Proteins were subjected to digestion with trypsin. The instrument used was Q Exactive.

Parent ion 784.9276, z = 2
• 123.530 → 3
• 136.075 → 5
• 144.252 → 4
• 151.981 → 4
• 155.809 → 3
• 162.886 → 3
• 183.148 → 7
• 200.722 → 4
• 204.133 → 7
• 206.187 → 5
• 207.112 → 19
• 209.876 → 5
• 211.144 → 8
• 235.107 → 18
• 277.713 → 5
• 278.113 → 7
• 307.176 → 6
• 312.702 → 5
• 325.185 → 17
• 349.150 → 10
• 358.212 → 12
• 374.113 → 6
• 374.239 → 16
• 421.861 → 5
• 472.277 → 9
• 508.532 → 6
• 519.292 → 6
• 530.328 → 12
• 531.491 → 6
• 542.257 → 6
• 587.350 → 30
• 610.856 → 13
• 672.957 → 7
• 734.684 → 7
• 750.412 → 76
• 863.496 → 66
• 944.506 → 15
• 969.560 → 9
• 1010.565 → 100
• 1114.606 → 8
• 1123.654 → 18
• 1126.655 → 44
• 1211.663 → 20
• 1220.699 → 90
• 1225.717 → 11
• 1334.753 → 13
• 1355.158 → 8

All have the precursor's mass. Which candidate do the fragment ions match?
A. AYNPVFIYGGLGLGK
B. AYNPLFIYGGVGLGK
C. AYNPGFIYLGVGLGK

Pick B, AYNPLFIYGGVGLGK.

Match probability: 99%
Assigned peaks: 136.075 (immonium Y); 183.148 (PL-CO internal); 204.133 (y2); 207.112 (a2); 211.144 (PL internal); 235.107 (b2); 278.113 (YN internal); 325.185 (NPL internal); 349.150 (b3); 358.212 (PLF internal); 374.239 (y4); 530.328 (y6); 542.257 (b5-NH3); 587.350 (y7); 610.856 (y12^2); 750.412 (y8); 863.496 (y9); 1010.565 (y10); 1123.654 (y11); 1220.699 (y12); 1334.753 (y13)